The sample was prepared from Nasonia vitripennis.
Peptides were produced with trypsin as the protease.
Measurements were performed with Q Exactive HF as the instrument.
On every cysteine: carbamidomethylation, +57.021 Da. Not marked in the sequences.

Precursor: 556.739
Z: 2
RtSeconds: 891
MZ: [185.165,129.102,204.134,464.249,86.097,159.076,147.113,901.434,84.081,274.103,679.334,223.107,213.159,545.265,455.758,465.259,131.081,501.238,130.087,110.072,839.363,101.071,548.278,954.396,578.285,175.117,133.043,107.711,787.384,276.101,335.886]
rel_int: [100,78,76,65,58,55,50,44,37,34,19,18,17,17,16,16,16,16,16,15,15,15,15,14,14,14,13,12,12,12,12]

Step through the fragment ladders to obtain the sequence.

Since the precursor at m/z 556.739 has charge 2+, its neutral mass is 1111.463 Da.

The y ions, taken from the C-terminus, build up from water plus a proton (19.018):
y1 147.113: +128.095 = K
y2 204.134: +57.021 = G
y4 464.249: +260.115 = a gap that fits L/I + M(+15.99), or P + Y (order open)
y5 578.285: +114.036 = N
y6 679.334: +101.049 = T
y7 839.363: +160.029 = C(+57.02)
y8 954.396: +115.033 = D
Subtract the last y ion from the whole peptide (MH+): 158.07 = a gap that fits A + S, or G + T (order open)

b-ion ladder, read starting at the N-terminus, from a single proton (1.007):
b2 159.076: +158.069 = a gap that fits A + S, or G + T (order open)
b3 274.103: +115.027 = D

The steps fix <158.069>DCTN<260.115>GK, where a mass stands for residues that they leave open.

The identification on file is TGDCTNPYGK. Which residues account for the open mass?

- TG: calculated 158.069, observed 158.069
- PY: calculated 260.116, observed 260.115
The peptide's calculated mass is 1111.460 Da.

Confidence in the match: confident
Peak identities:
y1-H2O: 129.102
y2: 204.134
y4: 464.249
b2: 159.076
y1: 147.113
imm(K-NH3): 84.081
b3: 274.103
y6: 679.334
a2: 131.081
y1-NH3: 130.087
y7: 839.363
y8: 954.396
y5: 578.285
imm(C(cam)): 133.043